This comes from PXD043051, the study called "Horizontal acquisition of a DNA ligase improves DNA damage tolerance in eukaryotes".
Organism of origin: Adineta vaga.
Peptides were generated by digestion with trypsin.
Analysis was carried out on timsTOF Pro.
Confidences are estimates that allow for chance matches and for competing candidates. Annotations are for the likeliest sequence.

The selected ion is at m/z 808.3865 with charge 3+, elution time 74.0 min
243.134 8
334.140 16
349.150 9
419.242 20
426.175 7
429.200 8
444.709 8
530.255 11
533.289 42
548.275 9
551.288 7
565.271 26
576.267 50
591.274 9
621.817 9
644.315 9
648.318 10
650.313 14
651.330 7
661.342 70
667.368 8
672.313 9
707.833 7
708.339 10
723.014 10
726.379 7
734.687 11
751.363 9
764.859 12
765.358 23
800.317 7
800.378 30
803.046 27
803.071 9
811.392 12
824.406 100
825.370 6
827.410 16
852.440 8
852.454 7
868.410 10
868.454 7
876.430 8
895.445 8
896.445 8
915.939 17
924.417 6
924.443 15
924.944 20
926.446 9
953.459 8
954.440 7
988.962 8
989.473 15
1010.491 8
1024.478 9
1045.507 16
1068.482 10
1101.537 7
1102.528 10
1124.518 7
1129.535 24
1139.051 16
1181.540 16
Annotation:
243.134	int EL
334.140	b3
349.150	int NAY
419.242	y3
429.200	int GELE
533.289	y4
548.275	a5
565.271	b10²⁺
576.267	b5
591.274	y10²⁺
621.817	b11²⁺
644.315	y5-NH3
650.313	b12²⁺
661.342	y5
707.833	b13²⁺
708.339	b13²⁺ isotope
764.859	b14²⁺
800.378	b15²⁺
824.406	y6
895.445	y7
896.445	y7 isotope
915.939	y16-NH3²⁺
924.443	y16²⁺
924.944	y16²⁺ isotope
988.962	y17²⁺
1045.507	y18²⁺
1068.482	b19²⁺
1101.537	y19-NH3²⁺
1124.518	y9
1129.535	b10
1181.540	y10
Candidates:
1) FGELEPHTFAIGDNAYQNMLR [0.99]
Modifications: none | Molecular formula: C108H159N29O33S | Theoretical neutral mass: 2422.1376 Da | Precursor mass error: +0.0 ppm | Matched intensity: 65% | Cleavages seen: 13 of 20 | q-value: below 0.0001 | Precursor neutral mass: 2422.138 Da